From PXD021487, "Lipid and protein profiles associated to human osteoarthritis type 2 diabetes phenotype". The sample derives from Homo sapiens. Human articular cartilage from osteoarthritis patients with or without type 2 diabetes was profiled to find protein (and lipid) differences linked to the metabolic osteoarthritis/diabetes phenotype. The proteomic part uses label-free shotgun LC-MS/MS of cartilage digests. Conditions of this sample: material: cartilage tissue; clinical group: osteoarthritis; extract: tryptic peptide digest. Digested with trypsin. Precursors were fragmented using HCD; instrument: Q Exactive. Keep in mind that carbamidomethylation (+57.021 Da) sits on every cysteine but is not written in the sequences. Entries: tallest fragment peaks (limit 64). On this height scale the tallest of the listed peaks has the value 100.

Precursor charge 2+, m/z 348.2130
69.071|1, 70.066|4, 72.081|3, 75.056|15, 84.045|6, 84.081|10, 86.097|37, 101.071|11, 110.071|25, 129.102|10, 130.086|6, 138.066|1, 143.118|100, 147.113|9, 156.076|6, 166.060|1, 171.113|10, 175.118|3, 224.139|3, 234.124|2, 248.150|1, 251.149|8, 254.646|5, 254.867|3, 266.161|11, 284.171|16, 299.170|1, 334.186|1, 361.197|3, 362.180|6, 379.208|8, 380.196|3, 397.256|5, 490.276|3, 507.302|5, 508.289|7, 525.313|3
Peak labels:
147.113: y1
397.256: y3
525.313: y5
171.113: b2
299.170: b4
129.102: y1-H2O
130.086: y1-NH3
508.289: y5-NH3
254.646: y5-NH3²⁺
224.139: b3-H2O
143.118: a2
251.149: int(HL)
379.208: int(LAGH)
84.081: immonium K-NH3
86.097: immonium L/I
110.071: immonium H
Top candidate: GLAGHLK (very weak) or GLAGLHK (very weak)
Two adjacent residues could be the other way round.